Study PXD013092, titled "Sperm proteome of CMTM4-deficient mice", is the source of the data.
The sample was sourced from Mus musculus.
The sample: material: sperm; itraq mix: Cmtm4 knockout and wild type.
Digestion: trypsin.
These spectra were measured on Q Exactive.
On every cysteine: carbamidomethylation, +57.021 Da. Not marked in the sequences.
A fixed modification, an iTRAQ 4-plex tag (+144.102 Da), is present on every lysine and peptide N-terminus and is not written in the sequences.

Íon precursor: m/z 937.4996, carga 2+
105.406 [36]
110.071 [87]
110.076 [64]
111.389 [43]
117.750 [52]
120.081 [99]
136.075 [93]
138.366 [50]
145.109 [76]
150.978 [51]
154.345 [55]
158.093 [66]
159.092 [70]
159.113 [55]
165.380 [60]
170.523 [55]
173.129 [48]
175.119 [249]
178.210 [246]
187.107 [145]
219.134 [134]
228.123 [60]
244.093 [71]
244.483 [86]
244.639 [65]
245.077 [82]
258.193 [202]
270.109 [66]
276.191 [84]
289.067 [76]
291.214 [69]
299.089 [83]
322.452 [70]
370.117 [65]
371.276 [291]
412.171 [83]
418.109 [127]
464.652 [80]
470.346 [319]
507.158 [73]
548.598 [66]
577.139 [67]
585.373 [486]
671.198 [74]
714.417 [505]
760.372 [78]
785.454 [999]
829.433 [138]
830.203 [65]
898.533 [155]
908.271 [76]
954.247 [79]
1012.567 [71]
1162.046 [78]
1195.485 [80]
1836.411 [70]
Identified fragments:
mz,ion
219.134,y2 +SL
258.193,b1 +L
371.276,b2 +I
470.346,b3 +V
585.373,b4 +D
714.417,b5 +E
785.454,b6 +A
898.533,b7 +I
1012.567,b8 +N
159.113,int SV-CO
187.107,int SV
244.093,int NE
245.077,int DE
145.109,cleaved tag
Suggested sequence: LIVDEAINEDNSVVSL [very strong, 99%]
Modifications: only the fixed ones
Error: +2.4 ppm
Matched intensity: 52%
Backbone bonds with an ion: 9 of 15
Protein: Transitional endoplasmic reticulum ATPase (Vcp, Q01853)
Protein positions: 26-41
Species: Mus musculus
Neutral mass: 1872.985 Da
Termini: one end was not made by the enzyme